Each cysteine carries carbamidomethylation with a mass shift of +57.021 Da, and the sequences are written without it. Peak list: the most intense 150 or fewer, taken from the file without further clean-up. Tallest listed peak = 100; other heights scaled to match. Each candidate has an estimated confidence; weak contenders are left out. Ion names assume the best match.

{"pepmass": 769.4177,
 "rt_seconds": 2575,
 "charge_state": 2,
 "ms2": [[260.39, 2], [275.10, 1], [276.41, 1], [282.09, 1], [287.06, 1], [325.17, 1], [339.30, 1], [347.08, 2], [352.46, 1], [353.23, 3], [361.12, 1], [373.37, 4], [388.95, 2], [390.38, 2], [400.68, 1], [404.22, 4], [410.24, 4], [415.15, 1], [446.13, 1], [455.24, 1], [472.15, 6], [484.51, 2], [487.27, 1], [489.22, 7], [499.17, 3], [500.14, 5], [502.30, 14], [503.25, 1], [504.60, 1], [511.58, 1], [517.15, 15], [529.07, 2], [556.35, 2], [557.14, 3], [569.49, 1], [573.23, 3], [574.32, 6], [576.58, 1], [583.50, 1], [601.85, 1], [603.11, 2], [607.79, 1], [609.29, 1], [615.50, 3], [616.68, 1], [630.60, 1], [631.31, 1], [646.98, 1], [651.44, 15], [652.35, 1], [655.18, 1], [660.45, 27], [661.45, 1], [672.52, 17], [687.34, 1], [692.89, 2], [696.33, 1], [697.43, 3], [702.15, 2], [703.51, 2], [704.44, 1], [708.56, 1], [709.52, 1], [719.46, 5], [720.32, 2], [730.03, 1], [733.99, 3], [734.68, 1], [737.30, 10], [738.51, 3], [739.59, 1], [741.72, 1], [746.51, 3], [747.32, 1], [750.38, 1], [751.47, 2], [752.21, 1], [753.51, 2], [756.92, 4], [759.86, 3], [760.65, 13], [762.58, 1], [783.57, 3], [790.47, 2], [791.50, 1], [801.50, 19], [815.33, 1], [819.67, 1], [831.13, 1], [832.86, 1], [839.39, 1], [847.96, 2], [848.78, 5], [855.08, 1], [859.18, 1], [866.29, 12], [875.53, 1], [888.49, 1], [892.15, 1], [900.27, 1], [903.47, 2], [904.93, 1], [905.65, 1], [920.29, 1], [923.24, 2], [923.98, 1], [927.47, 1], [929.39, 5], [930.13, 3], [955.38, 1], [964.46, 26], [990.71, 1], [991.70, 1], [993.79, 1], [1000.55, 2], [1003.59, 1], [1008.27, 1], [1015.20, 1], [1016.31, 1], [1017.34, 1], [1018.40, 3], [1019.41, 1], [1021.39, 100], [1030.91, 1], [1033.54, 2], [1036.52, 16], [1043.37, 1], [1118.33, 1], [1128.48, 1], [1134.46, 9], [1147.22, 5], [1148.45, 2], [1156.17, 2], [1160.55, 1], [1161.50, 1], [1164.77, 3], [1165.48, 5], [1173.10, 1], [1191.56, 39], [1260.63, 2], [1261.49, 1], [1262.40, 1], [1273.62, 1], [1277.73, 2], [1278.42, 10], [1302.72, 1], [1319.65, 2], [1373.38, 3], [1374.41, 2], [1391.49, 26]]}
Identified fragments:
373.37 → y3
404.22 → b4
489.22 → a5
499.17 → b5-H2O
500.14 → b5-NH3
502.30 → y4
503.25 → y4 13C
517.15 → b5
556.35 → b6-H2O
557.14 → b6-NH3
574.32 → b6
615.50 → y5
616.68 → y5 13C
651.44 → y12-H2O 2+
660.45 → y12 2+
672.52 → y6
719.46 → b7-H2O
733.99 → y13 2+
737.30 → b7
760.65 → parent-H2O 2+
801.50 → y7
866.29 → b8
923.24 → b9
964.46 → y8
1018.40 → b10-H2O
1021.39 → y9
1036.52 → b10
1134.46 → y10
1165.48 → b11
1191.56 → y11
1278.42 → b12
1319.65 → y12
1391.49 → b13
Ranking: {"AFQGLGYEGLELLK": "99%"}
Mods: none
Calculated monoisotopic mass: 1536.8188 Da
Share of listed intensity explained: 71%
From protein: 3-deoxy-7-phosphoheptulonate synthase (aroF, A0A1F2PIE3)
Location: 138-151
Protein's organism: Acetobacterium wieringae
Measured neutral mass: 1536.821 Da
Order not fixed by the main ion series: none

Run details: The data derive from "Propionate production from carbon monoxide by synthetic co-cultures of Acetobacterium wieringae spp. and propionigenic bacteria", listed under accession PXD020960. Species listed for the study: Acetobacterium wieringae and Anaerotignum neopropionicum DSM 3847. Sample details: strain: Acetobacterium wieringae strain JM + Anaerotignum neopropionicum DSM 3847; material: cell pellet; treatment: carbon monoxide with 20 mM acetate; medium: basal medium with 1 mM formate, 0.1 g/L yeast extract, 20 mM acetate, CO/N2/CO2 (50:30:20) headspace; time: day 4; extract: SDS lysate, in-gel trypsin digest; fraction: gel slice 2. The digesting enzyme was trypsin. MS2 spectra: CID, acquired on LTQ Orbitrap. Fragment m/z values are accurate only to about 0.5.